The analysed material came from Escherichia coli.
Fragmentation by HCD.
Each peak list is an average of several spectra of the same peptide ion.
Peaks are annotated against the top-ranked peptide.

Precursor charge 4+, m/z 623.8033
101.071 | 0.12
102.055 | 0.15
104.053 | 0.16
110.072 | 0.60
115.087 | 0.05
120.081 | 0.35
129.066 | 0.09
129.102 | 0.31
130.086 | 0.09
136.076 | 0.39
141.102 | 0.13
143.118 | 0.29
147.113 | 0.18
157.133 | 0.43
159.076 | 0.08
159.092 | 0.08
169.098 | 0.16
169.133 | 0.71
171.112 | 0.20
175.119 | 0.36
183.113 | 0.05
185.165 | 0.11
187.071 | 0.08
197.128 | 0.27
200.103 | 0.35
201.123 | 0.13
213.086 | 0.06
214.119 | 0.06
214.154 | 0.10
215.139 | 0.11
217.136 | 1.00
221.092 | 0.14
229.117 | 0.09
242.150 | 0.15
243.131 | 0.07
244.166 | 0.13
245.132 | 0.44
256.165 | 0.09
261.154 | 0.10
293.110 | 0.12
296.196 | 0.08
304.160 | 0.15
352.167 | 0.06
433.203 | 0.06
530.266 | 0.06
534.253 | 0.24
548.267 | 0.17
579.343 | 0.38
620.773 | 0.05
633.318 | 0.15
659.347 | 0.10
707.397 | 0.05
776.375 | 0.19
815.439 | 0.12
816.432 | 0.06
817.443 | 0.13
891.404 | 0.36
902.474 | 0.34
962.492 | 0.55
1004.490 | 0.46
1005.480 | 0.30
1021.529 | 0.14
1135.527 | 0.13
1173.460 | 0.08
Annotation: 110.072 = immonium H, 175.119 = y1, 120.081 = immonium F, 534.253 = y4, 242.150 = b2, 102.055 = immonium E, 633.318 = y5, 304.160 = y2, 1021.529 = y9, 817.443 = y7, 101.071 = a1, 214.154 = a2, 433.203 = y3
Interpretation: QINN[Deamidated]HNANEAINHGFALVTEER
Est. probability: 20%
Other contenders: QINNHN[Deamidated]ANEAINHGFALVTEER, probability 20%; QIN[Deamidated]NHNANEAINHGFALVTEER, probability 20%; QINNHNANEAIN[Deamidated]HGFALVTEER, probability 15%; none of these, probability 25%